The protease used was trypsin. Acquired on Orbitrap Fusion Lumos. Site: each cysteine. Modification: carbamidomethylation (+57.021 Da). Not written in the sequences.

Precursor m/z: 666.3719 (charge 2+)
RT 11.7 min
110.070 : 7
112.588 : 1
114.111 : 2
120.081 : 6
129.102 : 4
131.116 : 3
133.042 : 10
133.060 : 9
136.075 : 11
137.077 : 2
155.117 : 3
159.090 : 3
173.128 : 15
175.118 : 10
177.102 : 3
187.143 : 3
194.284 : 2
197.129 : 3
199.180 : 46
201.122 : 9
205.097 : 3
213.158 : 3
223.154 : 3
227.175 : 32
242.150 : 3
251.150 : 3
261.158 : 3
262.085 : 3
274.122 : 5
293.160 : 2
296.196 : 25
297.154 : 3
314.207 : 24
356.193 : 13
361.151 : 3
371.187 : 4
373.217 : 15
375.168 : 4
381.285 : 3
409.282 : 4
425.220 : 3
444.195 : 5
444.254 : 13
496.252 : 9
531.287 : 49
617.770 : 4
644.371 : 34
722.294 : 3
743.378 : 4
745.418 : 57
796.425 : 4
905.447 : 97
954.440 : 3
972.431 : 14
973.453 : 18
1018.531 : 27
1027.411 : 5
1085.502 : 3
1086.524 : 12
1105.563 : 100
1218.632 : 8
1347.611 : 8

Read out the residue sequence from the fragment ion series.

Precursor (2+) at m/z 666.3719: neutral mass 1330.729 Da.

y ladder from the C-terminus, baseline water + proton = 19.018:
y1 175.118: +156.100 = R
y3 373.217: +198.099 = a gap that could be P + T
y4 444.254: +71.037 = A
y5 531.287: +87.033 = S
y6 644.371: +113.084 = L/I
y7 745.418: +101.047 = T
y8 905.447: +160.029 = C(+57.02)
y9 1018.531: +113.084 = L/I
y10 1105.563: +87.032 = S
MH+ minus the last y ion: 226.17 = perhaps L/I + L/I

Beginning at a proton (1.007), read the b ions from the N-terminus:
b2 227.175: +226.168 = perhaps L/I + L/I
b3 314.207: +87.032 = S

So far the sequence reads <gap 226.168>SLCTLSA<gap 198.099>R, with masses in place of the unread parts. I and L are not distinguished.

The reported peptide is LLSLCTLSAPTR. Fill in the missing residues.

LL accounts for the 226.168 gap (calc. 226.168).
PT accounts for the 198.099 gap (calc. 198.100).
Total: 1330.728 Da calculated, 1330.729 Da from the precursor.

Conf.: very strong, 99%
Ion assignments: 133.042 is imm C(cam), 173.128 is LS-CO internal, 175.118 is y1, 199.180 is a2, 201.122 is LS internal, 227.175 is b2, 262.085 is CT internal, 274.122 is LC internal, 296.196 is b3-H2O, 314.207 is b3, 356.193 is y3-NH3, 361.151 is SLC internal, 373.217 is y3, 375.168 is LCT internal, 409.282 is b4-H2O, 444.254 is y4, 531.287 is y5, 644.371 is y6, 745.418 is y7, 905.447 is y8, 1018.531 is y9, 1105.563 is y10